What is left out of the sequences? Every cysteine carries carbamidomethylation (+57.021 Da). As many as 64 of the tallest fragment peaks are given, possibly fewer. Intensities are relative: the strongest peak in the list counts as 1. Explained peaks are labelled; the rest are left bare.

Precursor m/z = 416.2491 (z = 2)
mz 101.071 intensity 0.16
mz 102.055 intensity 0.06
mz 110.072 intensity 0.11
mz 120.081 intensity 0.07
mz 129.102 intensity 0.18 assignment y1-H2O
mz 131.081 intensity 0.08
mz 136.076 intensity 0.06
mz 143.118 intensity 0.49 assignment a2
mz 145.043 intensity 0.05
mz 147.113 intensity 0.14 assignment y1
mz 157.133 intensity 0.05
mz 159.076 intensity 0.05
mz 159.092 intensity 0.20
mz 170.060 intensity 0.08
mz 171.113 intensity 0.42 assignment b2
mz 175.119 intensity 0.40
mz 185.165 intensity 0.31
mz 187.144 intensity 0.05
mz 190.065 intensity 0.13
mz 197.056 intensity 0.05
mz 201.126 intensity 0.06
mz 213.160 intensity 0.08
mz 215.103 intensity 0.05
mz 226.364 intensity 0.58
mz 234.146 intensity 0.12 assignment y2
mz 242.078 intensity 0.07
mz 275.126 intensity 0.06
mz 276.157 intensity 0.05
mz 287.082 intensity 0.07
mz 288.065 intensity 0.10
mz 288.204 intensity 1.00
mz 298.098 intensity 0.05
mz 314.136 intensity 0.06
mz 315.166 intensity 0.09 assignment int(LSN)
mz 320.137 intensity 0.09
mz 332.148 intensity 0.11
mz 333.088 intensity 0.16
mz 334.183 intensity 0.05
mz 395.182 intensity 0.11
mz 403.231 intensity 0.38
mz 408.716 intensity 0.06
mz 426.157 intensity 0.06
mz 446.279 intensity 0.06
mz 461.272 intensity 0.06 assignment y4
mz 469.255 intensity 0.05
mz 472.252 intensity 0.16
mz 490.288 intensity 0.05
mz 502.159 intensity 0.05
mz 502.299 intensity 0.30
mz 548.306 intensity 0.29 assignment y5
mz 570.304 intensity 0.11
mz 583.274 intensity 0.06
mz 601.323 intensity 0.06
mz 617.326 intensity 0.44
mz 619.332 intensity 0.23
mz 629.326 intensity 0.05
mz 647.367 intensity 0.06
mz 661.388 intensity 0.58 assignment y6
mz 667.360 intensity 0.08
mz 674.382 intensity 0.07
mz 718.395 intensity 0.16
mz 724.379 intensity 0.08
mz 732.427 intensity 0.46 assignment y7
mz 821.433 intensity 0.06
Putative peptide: VALSNISK (secure, 99%)
Mods: none | Elemental formula: C36H66N10O12 | Share of listed intensity explained: 28% | Bonds covered: 6 of 7 | Species: Homo sapiens | Stretches of unproven order: N5-I6

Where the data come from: This one is from Homo sapiens. The sample: strain: MCF7; material: cells; extract: pan-14-3-3 immunoprecipitation. The proteins had been digested by trypsin. Instrument: Orbitrap Exploris 480 (fragmentation by HCD).